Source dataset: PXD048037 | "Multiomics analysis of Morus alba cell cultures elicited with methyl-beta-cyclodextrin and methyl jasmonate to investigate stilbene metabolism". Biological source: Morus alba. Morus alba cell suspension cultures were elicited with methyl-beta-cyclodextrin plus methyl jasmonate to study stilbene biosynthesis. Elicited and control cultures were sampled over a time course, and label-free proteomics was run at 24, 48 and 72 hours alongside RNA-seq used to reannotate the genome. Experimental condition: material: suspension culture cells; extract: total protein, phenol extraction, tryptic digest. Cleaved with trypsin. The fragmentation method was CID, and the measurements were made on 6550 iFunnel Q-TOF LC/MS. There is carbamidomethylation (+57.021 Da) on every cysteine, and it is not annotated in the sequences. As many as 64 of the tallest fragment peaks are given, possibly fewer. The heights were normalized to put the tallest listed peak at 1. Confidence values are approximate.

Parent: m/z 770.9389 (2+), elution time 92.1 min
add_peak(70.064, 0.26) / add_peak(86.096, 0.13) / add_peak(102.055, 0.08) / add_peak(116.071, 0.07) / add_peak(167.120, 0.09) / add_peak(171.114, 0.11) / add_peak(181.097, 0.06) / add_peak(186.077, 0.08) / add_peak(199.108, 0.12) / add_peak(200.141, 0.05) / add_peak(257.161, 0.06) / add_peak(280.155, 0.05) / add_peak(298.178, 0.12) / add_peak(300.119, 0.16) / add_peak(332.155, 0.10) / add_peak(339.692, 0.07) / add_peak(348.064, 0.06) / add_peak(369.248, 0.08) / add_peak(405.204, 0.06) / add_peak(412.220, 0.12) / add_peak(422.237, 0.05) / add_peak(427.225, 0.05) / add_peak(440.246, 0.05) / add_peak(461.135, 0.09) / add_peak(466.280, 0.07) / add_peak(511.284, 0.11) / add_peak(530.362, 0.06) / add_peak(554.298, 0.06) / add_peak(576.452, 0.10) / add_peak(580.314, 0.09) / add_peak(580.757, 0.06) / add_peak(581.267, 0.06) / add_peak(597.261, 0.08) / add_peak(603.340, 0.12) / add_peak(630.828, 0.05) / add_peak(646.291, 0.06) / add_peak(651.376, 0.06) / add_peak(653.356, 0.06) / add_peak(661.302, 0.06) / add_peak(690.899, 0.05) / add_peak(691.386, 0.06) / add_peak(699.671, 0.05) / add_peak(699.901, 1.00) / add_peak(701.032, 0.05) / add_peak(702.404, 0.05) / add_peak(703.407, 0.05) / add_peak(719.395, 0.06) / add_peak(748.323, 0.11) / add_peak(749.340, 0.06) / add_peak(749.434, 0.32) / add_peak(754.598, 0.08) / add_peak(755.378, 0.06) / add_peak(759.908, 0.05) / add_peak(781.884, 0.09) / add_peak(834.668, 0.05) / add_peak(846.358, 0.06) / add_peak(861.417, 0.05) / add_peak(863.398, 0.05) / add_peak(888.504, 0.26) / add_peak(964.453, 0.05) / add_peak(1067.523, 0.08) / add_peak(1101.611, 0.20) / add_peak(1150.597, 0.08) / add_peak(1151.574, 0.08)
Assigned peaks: 699.901 y13^2 | 888.504 y8 | 70.064 immonium P | 1101.611 y10 | 86.096 immonium L/I | 603.340 y5 | 511.284 PTVNV internal | 653.356 b6 | 651.376 y12^2 | 554.298 b5 | 257.161 y2-17 | 691.386 y13-17^2 | 422.237 b4-18 | 702.404 y6 | 690.899 y13-18^2 | 440.246 b4
Matches:
1. (+43.01)-VPTVNVSVVDLTVR, 90%
Modifications: carbamylation on the N-terminus | Monoisotopic mass: 1539.8621 Da | Intensity explained: 41% | Bond coverage: 7 of 13